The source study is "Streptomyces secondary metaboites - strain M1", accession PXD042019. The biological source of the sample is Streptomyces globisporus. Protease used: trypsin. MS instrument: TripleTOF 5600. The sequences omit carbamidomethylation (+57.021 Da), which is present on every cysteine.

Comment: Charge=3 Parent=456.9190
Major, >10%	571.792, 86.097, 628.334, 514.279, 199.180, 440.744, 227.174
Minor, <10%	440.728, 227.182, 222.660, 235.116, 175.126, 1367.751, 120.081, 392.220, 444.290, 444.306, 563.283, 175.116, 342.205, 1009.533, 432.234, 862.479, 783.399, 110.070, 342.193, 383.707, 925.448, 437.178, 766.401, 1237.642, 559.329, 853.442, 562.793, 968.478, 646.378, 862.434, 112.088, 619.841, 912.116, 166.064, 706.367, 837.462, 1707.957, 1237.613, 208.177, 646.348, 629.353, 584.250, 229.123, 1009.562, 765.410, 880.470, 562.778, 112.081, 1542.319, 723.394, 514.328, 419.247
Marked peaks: 175.116: y1 +R, 444.306: y3 +LR, 222.660: y3^2, 559.329: y4 +D, 646.378: y5 +S, 392.220: y6^2 +H, 880.470: y7 +P, 440.744: y7^2, 514.279: y8^2 +F, 571.792: y9^2 +D, 628.334: y10^2 +L, 227.174: b2 +IL, 342.205: b3 +D, 723.394: b6 +FPH, 925.448: b8 +SD, 629.353: y5-NH3, 765.410: y6-H2O, 766.401: y6-NH3, 383.707: y6-NH3^2, 862.479: y7-H2O, 432.234: y7-NH3^2, 1009.533: y8-H2O, 562.778: y9-H2O^2, 563.283: y9-NH3^2, 1237.642: y10-H2O, 199.180: a2, 437.178: int(PHSD), 706.367: int(PHSDLR), 86.097: Imm-L/I, 110.070: Imm-H, 112.088: Imm-R-NH3, 120.081: Imm-F
Candidate sequences:
1. ILDFPHSDLRR (0.99)
Mods: none | Chemical formula: C61H97N19O17 | Error: +3.1 ppm | Backbone bonds with an ion: 9 of 10 | Measured neutral mass: 1367.735 Da | Stretches of unproven order: L9-R10